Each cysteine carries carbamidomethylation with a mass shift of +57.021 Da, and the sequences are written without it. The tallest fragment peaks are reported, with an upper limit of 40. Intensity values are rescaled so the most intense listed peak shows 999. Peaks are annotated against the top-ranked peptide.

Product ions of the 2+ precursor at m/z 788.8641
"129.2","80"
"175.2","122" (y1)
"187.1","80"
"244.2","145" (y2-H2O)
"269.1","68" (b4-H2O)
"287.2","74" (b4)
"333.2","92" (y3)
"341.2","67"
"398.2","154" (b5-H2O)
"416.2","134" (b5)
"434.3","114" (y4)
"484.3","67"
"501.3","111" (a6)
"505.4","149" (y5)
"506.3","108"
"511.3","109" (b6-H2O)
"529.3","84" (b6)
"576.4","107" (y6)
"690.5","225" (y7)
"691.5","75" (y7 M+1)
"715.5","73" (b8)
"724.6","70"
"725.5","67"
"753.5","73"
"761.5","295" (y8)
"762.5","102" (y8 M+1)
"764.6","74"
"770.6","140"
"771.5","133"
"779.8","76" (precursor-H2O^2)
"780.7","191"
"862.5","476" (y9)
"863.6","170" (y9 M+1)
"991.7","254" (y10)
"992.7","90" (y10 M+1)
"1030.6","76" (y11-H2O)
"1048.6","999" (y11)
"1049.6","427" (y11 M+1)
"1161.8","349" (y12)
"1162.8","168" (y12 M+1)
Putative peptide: GDGGELGETANAATASR (near certain)
Modifications: none
Monoisotopic mass: 1575.7125 Da
Precursor error: +0.7 ppm
Matched intensity: 82%
Backbone bonds with an ion: 12 of 16
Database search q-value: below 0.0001
Organism: Toxoplasma gondii
Observed mass: 1575.714 Da

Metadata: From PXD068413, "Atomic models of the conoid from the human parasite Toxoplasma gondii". In terms of species, the sample is from Toxoplasma gondii. Proteolysis: trypsin. Acquisition instrument: Orbitrap Eclipse. Fragment m/z values are accurate only to about 0.5.